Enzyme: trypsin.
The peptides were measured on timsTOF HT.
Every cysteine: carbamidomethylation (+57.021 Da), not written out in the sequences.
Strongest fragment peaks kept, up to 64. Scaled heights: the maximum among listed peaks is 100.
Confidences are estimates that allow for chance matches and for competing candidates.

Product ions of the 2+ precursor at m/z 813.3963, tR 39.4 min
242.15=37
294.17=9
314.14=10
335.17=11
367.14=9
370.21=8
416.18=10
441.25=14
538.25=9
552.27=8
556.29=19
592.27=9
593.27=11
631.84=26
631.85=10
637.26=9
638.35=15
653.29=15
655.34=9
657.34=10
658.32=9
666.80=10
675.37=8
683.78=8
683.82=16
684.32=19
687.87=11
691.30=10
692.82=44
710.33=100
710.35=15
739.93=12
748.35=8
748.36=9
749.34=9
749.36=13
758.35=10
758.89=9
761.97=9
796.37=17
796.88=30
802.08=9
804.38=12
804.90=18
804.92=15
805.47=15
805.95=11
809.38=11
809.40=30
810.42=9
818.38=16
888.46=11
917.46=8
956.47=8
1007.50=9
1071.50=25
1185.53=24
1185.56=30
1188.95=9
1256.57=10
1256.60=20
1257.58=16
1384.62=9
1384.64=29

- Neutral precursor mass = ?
  Result 1624.778 Da; calc: (m/z − 1.00728) × 2.

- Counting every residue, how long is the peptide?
  The peptide is 14 residues long.

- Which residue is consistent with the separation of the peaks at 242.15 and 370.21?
  Here the gap is 128.06, a match for glutamine (Q) with its residue mass of 128.06.

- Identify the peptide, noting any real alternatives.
  LQQANDFVGTEEFK (0.99)

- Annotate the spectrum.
    552.27 y4
  710.33 y6
  809.40 y7
  956.47 y8
  1071.50 y9
  1185.53 y10
  593.27 y10 2+
  1256.57 y11
  1384.64 y12
  692.82 y12 2+
  242.15 b2
  370.21 b3
  441.25 b4
  683.82 y12-H2O 2+
  748.35 y13-NH3 2+
  653.29 b6-NH3
  1185.56 b11-H2O
  804.38 prec-H2O 2+
  804.90 prec-NH3 2+
  684.32 y12-H2O 2+ isotope

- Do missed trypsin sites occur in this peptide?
  None were missed.

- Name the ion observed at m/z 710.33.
  The ion y6 gives the peak at m/z 710.33; it corresponds to the last 6 residues (GTEEFK), charge 1+.

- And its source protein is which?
  Uncharacterized protein (NEF87_000113, A0ABY6HJZ6), residues 292 to 305.

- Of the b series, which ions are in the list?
  b2, b3 and b4.